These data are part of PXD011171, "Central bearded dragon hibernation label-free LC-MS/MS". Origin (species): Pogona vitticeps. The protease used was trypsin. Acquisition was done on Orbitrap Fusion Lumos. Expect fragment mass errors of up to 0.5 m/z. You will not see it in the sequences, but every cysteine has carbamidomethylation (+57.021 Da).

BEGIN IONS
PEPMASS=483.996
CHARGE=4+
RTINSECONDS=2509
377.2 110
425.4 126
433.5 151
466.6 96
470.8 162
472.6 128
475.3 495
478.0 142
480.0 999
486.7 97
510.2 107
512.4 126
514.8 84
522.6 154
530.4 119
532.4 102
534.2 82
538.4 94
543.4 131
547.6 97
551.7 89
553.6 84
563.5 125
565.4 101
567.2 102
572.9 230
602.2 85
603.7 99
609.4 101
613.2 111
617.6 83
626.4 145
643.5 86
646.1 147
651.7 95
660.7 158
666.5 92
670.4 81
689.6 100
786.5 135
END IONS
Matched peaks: 425.4 (y3 +HLR), 512.4 (y4 +S), 626.4 (y5 +N), 786.5 (y6 +C), 486.7 (y7++ +W), 522.6 (y8++ +A), 572.9 (y9++ +T), 480.0 (precursor-H2O++++)
Rank 1: QQRKTFTAWCNSHLR (confident, 99%)
Formula: C83H129N29O23S
Backbone bonds with an ion: 7 of 14
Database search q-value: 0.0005
Neutral mass: 1931.955 Da